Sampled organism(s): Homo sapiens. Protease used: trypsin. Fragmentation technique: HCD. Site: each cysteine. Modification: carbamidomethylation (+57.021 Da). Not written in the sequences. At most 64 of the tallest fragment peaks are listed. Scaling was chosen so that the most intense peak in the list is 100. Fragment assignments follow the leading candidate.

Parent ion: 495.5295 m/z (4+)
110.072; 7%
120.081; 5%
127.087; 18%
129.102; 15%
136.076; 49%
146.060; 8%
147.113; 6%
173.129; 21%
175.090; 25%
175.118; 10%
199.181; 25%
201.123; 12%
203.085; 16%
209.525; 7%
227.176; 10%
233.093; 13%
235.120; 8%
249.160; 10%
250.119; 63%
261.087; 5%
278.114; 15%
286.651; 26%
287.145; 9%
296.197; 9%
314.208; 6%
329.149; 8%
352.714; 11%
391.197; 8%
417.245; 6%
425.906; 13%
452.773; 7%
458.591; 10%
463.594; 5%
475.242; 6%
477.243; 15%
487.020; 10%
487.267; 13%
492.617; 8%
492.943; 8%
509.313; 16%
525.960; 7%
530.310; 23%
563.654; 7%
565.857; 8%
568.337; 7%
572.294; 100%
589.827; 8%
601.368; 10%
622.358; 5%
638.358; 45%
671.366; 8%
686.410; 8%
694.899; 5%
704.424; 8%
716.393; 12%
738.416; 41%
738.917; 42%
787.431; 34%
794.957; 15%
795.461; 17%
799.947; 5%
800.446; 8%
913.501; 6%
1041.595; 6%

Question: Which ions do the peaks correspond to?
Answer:
175.118  y1 +R
475.242  y3 +WN
572.294  y4 +P
286.651  y4^2
671.366  y5 +V
913.501  y7 +NK
1041.595  y8 +K
589.827  y9^2 +H
638.358  y10^2 +P
425.906  y10^3
694.899  y11^2 +L
738.416  y12^2 +S
492.617  y12^3
794.957  y13^2 +L
530.310  y13^3
622.358  y15^3 +YL
278.114  b2 +NY
391.197  b3 +L
261.087  b2-NH3
250.119  a2
173.129  internal LS-CO
199.181  internal LL-CO
201.123  internal LS
227.176  internal LL
235.120  internal PH
296.197  internal LLS-H2O
314.208  internal LLS
704.424  internal PHKNKV
110.072  immonium H
136.076  immonium Y
738.917  y12^2 isotope
795.461  y13^2 isotope

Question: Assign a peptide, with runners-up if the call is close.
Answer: NYLLSLPHKNKVPWNR - 0.99

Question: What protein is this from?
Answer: Mitogen-activated protein kinase 1 (MAPK1, P28482), residues 262 to 277.

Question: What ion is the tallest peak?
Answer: The peak at m/z 572.294 is the ion y4, which here means the last 4 residues (PWNR), charge 1+.

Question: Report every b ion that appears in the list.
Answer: b2 and b3.